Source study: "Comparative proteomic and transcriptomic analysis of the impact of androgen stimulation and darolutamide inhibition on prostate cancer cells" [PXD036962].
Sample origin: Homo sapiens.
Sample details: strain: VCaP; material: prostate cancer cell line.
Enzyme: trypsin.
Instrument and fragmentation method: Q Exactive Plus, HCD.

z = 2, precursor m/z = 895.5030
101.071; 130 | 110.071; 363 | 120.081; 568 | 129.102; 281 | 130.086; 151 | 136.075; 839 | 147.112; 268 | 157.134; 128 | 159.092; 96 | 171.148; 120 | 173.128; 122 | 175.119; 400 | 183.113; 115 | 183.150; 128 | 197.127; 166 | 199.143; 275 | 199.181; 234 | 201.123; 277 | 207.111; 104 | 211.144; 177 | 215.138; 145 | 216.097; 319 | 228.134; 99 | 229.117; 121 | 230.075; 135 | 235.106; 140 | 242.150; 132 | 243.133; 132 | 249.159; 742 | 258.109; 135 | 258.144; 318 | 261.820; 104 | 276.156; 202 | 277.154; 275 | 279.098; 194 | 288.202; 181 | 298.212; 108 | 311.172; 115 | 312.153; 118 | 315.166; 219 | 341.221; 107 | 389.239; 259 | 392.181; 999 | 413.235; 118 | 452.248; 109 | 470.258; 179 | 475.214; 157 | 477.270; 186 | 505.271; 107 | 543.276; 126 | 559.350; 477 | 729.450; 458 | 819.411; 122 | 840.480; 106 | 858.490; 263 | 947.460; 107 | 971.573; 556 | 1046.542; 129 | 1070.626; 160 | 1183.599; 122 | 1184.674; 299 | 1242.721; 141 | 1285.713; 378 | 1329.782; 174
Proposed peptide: IYDITNVLEGIGLIEK
Confidence: very high, 99%
Modified residues: none
Formula: C82H136N18O26
Monoisotopic mass: 1788.9873 Da
Explained intensity: 63%
Bond coverage: 12 of 15
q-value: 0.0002
Protein match: Transcription factor E2F4 (E2F4, Q16254)
Location: 58-73
Taxon: Homo sapiens
Observed mass: 1788.991 Da
Order not shown by the fragments: I1-Y2, G10-I11, G12-L13
What each peak is: 129.102 [y1-H2O]; 130.086 [y1-NH3]; 136.075 [Y immonium]; 147.112 [y1]; 197.127 [IT-H2O internal]; 201.123 [DI-CO internal]; 215.138 [IT internal]; 216.097 [TN internal]; 228.134 [GIG internal]; 229.117 [DI internal]; 243.133 [LE internal]; 249.159 [a2]; 258.144 [y2-H2O]; 276.156 [y2]; 277.154 [b2]; 279.098 [YD internal]; 315.166 [TNV internal]; 389.239 [y3]; 392.181 [b3]; 413.235 [LEGI internal]; 477.270 [a4]; 505.271 [b4]; 559.350 [y5]; 729.450 [y7]; 819.411 [b7]; 840.480 [y8-H2O]; 858.490 [y8]; 971.573 [y9]; 1070.626 [y10]; 1184.674 [y11]; 1285.713 [y12]